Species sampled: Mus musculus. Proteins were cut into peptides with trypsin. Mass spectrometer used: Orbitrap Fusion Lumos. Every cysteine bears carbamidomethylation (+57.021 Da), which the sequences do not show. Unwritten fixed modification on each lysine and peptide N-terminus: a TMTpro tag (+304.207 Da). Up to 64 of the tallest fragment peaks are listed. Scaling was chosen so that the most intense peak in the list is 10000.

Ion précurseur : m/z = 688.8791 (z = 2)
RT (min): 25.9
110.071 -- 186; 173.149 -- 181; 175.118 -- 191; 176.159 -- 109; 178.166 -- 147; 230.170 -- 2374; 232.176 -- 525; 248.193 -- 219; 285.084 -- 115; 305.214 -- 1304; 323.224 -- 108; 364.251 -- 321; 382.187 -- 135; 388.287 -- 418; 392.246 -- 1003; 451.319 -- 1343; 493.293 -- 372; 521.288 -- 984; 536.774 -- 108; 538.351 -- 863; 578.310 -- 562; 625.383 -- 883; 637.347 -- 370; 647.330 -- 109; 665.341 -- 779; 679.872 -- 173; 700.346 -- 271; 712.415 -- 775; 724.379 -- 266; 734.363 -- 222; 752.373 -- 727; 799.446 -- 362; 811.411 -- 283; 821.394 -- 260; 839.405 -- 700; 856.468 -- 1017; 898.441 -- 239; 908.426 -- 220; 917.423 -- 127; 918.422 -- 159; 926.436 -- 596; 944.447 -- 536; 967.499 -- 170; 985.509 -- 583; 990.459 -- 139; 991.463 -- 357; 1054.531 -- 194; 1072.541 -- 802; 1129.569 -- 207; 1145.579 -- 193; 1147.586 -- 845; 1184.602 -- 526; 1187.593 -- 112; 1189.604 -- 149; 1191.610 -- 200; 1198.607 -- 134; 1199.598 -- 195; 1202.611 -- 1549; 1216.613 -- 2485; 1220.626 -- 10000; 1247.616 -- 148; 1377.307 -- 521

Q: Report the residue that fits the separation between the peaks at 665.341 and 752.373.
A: The peaks are 87.032 apart, matching serine (S) with residue mass 87.032.

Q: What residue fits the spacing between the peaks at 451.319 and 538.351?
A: The gap is 87.032, which matches serine (S), residue mass 87.032.

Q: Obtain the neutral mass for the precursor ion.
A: 1375.744 Da, the result of (m/z minus 1.00728) times 2.

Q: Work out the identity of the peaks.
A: 451.32 -> y1 +K, 538.35 -> y2 +S, 625.38 -> y3 +S, 712.42 -> y4 +S, 799.45 -> y5 +S, 856.47 -> y6 +G, 985.51 -> y7 +E, 392.25 -> b1 +S, 521.29 -> b2 +E, 578.31 -> b3 +G, 665.34 -> b4 +S, 752.37 -> b5 +S, 839.41 -> b6 +S, 926.44 -> b7 +S, 967.50 -> y7-H2O, 647.33 -> b4-H2O, 734.36 -> b5-H2O, 821.39 -> b6-H2O, 908.43 -> b7-H2O, 364.25 -> a1, 493.29 -> a2, 637.35 -> a4, 724.38 -> a5, 811.41 -> a6, 898.44 -> a7, 679.87 -> precursor-H2O++, 305.21 -> tag ion

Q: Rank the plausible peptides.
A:
1. SEGSSSSK (confidence 0.99)

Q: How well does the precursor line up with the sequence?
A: Since the calculated m/z is 688.8793, the error works out to -0.3 ppm.

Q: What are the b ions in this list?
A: b1, b2, b3, b4, b5, b6 and b7.